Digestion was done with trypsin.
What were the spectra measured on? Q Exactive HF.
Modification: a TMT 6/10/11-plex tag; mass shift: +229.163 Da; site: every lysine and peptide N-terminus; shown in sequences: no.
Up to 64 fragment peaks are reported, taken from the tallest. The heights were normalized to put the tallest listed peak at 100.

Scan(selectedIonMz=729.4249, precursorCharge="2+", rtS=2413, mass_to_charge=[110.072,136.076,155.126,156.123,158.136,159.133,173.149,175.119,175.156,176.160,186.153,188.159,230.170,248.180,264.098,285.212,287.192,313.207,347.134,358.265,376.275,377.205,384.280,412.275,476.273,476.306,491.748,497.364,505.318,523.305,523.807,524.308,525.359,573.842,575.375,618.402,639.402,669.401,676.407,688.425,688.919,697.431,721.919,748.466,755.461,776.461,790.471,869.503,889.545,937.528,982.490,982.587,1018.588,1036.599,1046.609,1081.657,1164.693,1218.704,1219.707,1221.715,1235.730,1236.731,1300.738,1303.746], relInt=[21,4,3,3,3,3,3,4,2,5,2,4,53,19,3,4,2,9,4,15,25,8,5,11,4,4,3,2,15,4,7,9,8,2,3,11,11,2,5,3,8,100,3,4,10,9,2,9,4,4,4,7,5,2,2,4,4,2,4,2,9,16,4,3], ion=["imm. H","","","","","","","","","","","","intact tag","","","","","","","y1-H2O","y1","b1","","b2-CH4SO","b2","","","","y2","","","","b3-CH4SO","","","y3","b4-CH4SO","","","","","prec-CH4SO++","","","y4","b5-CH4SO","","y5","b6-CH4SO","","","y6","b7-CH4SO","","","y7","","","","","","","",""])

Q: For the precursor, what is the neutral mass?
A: M = (m/z − 1.00728) × 2 = 1456.835 Da.

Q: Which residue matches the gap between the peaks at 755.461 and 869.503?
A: Delta = 114.042; match: asparagine (N) (residue mass 114.043).

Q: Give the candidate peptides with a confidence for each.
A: M[+15.9949]VINHLEK - 0.99

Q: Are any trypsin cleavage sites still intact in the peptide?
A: Zero.